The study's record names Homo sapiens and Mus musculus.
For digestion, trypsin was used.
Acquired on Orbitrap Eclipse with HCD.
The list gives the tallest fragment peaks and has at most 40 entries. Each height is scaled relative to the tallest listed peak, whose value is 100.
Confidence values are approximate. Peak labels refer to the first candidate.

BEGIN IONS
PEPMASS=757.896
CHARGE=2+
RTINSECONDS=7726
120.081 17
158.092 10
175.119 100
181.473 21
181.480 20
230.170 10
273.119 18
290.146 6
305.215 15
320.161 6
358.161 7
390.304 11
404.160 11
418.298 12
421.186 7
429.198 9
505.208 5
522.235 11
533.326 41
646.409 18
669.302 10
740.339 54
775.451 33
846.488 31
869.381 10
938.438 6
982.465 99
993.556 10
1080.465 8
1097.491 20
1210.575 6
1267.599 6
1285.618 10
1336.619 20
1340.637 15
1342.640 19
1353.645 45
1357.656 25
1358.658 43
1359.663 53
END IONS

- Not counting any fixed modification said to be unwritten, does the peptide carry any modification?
  Yes, the peptide is modified: a TMTpro tag on the N-terminus.

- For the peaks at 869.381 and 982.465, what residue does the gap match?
  Here the gap is 113.084, a match for leucine or isoleucine (L/I) with its residue mass of 113.084.

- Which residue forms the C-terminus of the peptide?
  Residue: arginine (R).

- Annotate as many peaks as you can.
  175.12: y1 +R
290.15: y2 +D
421.19: y3 +M
522.24: y4 +T
669.30: y5 +F
740.34: y6 +A
869.38: y7 +E
982.47: y8 +I
1097.49: y9 +D
418.30: b1 +[TMTpro]-L
533.33: b2 +D
646.41: b3 +I
775.45: b4 +E
846.49: b5 +A
993.56: b6 +F
158.09: y1-NH3
273.12: y2-NH3
404.16: y3-NH3
505.21: y4-NH3
1080.47: y9-NH3
390.30: a1
320.16: internal AFT
358.16: internal DIE
429.20: internal DIEA
120.08: immonium F
305.22: whole tag

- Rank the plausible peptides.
  [TMTpro]-LDIEAFTMDR
Certainty: very strong

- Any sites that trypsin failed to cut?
  None present.

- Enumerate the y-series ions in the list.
  y1, y2, y3, y4, y5, y6, y7, y8 and y9.